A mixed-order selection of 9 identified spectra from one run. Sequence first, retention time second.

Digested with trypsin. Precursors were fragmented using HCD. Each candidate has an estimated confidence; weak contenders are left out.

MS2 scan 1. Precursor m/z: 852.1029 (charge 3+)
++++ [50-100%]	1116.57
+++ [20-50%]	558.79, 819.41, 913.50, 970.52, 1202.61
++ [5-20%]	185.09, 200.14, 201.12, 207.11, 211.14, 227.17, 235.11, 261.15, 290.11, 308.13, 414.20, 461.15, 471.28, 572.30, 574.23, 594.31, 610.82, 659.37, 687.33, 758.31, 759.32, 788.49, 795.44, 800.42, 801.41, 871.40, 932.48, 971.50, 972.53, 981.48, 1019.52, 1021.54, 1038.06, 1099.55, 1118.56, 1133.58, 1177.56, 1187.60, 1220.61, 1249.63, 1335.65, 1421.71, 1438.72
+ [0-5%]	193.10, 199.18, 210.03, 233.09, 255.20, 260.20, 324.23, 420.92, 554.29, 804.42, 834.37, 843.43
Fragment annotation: 659.37 -> y6, 819.41 -> y7 +C[Carbamidomethyl], 932.48 -> y8 +I, 1019.52 -> y9 +S, 1116.57 -> y10 +P, 558.79 -> y10^2+, 1187.60 -> y11 +A, 594.31 -> y11^2+, 1421.71 -> y13 +SF, 572.30 -> b5, 687.33 -> b6 +D, 800.42 -> b7 +I, 913.50 -> b8 +L, 970.52 -> b9 +G, 1133.58 -> b10 +Y, 1220.61 -> b11 +S, 1438.72 -> b13 +FA, 1099.55 -> y10-NH3, 554.29 -> b5-H2O, 1202.61 -> b11-H2O, 185.09 -> PS internal, 199.18 -> IL-CO internal, 201.12 -> SI internal, 207.11 -> SF-CO internal, 227.17 -> IL internal, 235.11 -> SF internal, 290.11 -> GYS-H2O internal, 308.13 -> GYS internal, 414.20 -> GQDI internal, 461.15 -> C[Carbamidomethyl]GQD internal
Rank 1: KDNTIDILGYSFAPSIC[Carbamidomethyl]GQDIVK
ID confidence: confident
Eluted at 39.4 min

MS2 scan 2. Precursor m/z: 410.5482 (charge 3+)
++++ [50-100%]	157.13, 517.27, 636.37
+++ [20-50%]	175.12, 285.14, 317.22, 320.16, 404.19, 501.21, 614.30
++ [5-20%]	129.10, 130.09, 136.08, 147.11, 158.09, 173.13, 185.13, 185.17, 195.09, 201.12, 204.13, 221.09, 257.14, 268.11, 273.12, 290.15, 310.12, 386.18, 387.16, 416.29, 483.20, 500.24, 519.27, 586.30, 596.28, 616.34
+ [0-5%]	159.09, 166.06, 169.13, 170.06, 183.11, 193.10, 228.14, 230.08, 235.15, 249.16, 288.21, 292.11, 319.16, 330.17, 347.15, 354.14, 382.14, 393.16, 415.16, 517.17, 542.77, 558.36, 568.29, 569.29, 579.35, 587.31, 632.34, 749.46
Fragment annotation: 175.12 -> y1 +R, 290.15 -> y2 +D, 404.19 -> y3 +N, 517.27 -> y4 +L, 616.34 -> y5 +V, 285.14 -> b2 +FH, 386.18 -> b3 +T, 501.21 -> b4 +D, 614.30 -> b5 +I, 158.09 -> y1-NH3, 273.12 -> y2-NH3, 387.16 -> y3-NH3, 483.20 -> b4-H2O, 596.28 -> b5-H2O, 257.14 -> a2, 586.30 -> a5, 330.17 -> TDI internal, 354.14 -> HTD internal
Rank 1: FHTDIVLNDR
ID confidence: confident
Looks chimeric with: AIGYVIGK/2 at m/z 410.75, with 147.11 -> y1, 185.13 -> b2, 204.13 -> y2, 317.22 -> y3, 416.29 -> y4, 579.35 -> y5, 636.37 -> y6, 749.46 -> y7
Eluted at 24.0 min

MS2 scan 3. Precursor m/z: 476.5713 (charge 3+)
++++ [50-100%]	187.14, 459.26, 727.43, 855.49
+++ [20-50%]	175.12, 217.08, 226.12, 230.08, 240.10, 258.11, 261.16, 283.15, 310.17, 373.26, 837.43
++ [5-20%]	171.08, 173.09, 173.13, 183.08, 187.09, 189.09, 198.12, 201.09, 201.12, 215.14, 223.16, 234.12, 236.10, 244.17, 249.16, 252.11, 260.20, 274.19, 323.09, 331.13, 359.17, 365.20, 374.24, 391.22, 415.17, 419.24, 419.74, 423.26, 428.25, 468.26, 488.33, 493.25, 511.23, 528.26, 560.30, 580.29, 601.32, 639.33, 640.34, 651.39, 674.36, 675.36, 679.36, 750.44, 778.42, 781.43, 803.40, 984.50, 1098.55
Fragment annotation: 310.17 -> y2 +YK, 423.26 -> y3 +I, 674.36 -> y5 +NH, 837.43 -> y6 +Y, 984.50 -> y7 +F, 1098.55 -> y8 +N, 215.14 -> b2 +IT, 187.14 -> a2
Rank 1: ITDNFYNHIYK
ID confidence: confident
Eluted at 24.5 min

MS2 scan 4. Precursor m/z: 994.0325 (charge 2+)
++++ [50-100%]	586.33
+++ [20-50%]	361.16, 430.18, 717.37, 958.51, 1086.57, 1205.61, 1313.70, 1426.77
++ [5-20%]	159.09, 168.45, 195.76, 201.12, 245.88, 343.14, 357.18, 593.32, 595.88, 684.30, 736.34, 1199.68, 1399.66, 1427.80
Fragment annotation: 586.33 -> y5, 717.37 -> y6 +M, 958.51 -> y8 +QL, 1086.57 -> y9 +Q, 1199.68 -> y10 +L, 1313.70 -> y11 +N, 1426.77 -> y12 +I, 201.12 -> b2 +SI, 361.16 -> b3 +C[Carbamidomethyl], 343.14 -> b3-H2O, 430.18 -> b4-H2O
Rank 1: SIC[Carbamidomethyl]SIINLQQLMPVNTR
ID confidence: confident
Eluted at 42.4 min

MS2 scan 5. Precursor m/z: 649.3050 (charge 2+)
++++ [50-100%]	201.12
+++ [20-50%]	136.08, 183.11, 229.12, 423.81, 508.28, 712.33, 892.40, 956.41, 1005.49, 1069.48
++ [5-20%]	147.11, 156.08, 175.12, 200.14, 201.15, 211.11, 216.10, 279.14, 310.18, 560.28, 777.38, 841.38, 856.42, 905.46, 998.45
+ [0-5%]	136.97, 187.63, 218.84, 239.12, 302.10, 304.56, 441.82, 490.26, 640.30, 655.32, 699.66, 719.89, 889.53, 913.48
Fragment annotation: 147.11 -> y1 +K, 310.18 -> y2 +Y, 508.28 -> y4 +PT, 655.32 -> y5 +M[Oxidation], 712.33 -> y6 +G, 841.38 -> y7 +E, 956.41 -> y8 +D, 1069.48 -> y9 +L, 229.12 -> b2 +EV, 490.26 -> y4-H2O, 777.38 -> y7-CH4SO, 892.40 -> y8-CH4SO, 1005.49 -> y9-CH4SO, 211.11 -> b2-H2O, 201.12 -> a2, 640.30 -> parent-H2O^2+, 302.10 -> DEG internal, 136.08 -> Imm-Y
Rank 1: EVLDEGM[Oxidation]PTYK
ID confidence: confident
Eluted at 20.2 min

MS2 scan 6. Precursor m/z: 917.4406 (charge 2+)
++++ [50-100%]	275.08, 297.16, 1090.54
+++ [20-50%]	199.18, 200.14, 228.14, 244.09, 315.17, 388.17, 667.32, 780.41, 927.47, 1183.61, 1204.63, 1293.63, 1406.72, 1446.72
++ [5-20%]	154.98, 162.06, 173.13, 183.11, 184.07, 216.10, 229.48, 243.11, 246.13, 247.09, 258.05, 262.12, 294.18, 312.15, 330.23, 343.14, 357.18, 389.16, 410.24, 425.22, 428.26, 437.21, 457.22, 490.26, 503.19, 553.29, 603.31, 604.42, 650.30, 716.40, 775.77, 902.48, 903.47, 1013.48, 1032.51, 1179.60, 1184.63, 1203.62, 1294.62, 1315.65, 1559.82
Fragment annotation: 294.18 -> y2 +FK, 425.22 -> y3 +M, 553.29 -> y4 +Q, 667.32 -> y5 +N, 780.41 -> y6 +L, 927.47 -> y7 +F, 1090.54 -> y8 +Y, 1203.62 -> y9 +I, 1446.72 -> y11 +DQ, 1559.82 -> y12 +I, 275.08 -> b2 +NC[Carbamidomethyl], 388.17 -> b3 +I, 503.19 -> b4 +D, 650.30 -> y5-NH3, 258.05 -> b2-NH3, 247.09 -> a2, 1204.63 -> y9 isotope
Rank 1: NC[Carbamidomethyl]IDQIYFLNQMFK
ID confidence: confident
Looks chimeric with: LNSIINFEWINNDLK/2 at m/z 916.98, with 228.14 -> b2, 315.17 -> b3, 603.31 -> y5, 716.40 -> y6, 902.48 -> y7
Eluted at 42.4 min

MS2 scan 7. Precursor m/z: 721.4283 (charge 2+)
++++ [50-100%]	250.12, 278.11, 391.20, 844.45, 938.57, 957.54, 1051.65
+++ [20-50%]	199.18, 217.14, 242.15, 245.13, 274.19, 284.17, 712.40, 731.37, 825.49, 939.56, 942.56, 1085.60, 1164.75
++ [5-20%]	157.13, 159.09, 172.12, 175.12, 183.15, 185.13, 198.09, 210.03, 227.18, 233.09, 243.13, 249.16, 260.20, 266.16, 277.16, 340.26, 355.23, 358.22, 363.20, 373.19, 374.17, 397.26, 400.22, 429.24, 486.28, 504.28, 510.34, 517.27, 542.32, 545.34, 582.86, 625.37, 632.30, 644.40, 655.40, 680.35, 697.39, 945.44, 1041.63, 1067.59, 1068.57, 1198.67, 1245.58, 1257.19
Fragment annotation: 284.17 -> y2 +HK, 397.26 -> y3 +I, 510.34 -> y4 +I, 625.37 -> y5 +D, 712.40 -> y6 +S, 825.49 -> y7 +L, 938.57 -> y8 +I, 1051.65 -> y9 +I, 1164.75 -> y10 +I, 278.11 -> b2 +NY, 391.20 -> b3 +I, 504.28 -> b4 +I, 266.16 -> y2-H2O, 655.40 -> y11-H2O^2+, 373.19 -> b3-H2O, 374.17 -> b3-NH3, 486.28 -> b4-H2O, 250.12 -> a2, 363.20 -> a3, 199.18 -> II-CO internal, 227.18 -> II internal, 249.16 -> YI-CO internal, 277.16 -> YI internal, 340.26 -> III internal, 429.24 -> ILSD internal
Rank 1: NYIIILSDIIHK
ID confidence: confident
Eluted at 39.8 min

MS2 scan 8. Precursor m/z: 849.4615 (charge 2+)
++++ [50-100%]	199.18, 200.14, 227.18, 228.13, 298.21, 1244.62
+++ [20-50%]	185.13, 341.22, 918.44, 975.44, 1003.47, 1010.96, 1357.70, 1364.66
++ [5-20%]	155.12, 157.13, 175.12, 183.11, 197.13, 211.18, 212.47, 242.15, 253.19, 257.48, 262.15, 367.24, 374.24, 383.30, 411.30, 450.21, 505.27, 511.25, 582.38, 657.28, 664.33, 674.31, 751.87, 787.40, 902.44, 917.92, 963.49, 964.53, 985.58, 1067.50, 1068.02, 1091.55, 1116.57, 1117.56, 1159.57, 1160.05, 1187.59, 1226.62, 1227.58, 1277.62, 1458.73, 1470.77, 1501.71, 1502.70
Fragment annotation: 511.25 -> y4, 674.31 -> y5 +Y, 787.40 -> y6 +L, 1003.47 -> y8 +TD, 1116.57 -> y9 +I, 1187.59 -> y10 +A, 1244.62 -> y11 +G, 1357.70 -> y12 +L, 1470.77 -> y13 +I, 228.13 -> b2 +NI, 341.22 -> b3 +I, 657.28 -> y5-NH3, 1226.62 -> y11-H2O, 1227.58 -> y11-NH3, 200.14 -> a2, 242.15 -> LGA internal, 1117.56 -> y9 isotope
Rank 1: NIILGAITDLYNSYK
ID confidence: confident
Looks chimeric with: LIALLANGEFHSGEQLGETLGMSR/3 at m/z 848.44, with 175.12 -> y1, 227.18 -> b2, 262.15 -> y2, 298.21 -> b3, 411.30 -> b4, 450.21 -> y4, 1091.55 -> y10, 1277.62 -> y12, 1364.66 -> y13, 1501.71 -> y14
Eluted at 43.5 min

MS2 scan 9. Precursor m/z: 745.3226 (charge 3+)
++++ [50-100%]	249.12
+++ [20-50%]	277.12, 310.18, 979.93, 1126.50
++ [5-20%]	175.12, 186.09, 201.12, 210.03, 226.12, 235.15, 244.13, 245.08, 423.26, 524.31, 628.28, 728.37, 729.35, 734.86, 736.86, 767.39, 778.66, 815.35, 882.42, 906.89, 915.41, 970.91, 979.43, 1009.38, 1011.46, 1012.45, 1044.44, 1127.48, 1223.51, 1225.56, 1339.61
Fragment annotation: 310.18 -> y2 +YK, 423.26 -> y3 +I, 524.31 -> y4 +T, 767.39 -> y6 +NE, 882.42 -> y7 +D, 1011.46 -> y8 +E, 1126.50 -> y9 +D, 1225.56 -> y10 +V, 1339.61 -> y11 +N, 979.43 -> y16^2+, 277.12 -> b2 +FE, 1009.38 -> b8, 1223.51 -> b10 +VD, 1044.44 -> b17^2+, 970.91 -> y16-NH3^2+, 249.12 -> a2, 244.13 -> DK internal, 245.08 -> ED internal, 979.93 -> y16^2+ isotope
Rank 1: FEEDMDKNVDEDNETIYK
ID confidence: confident
Eluted at 22.7 min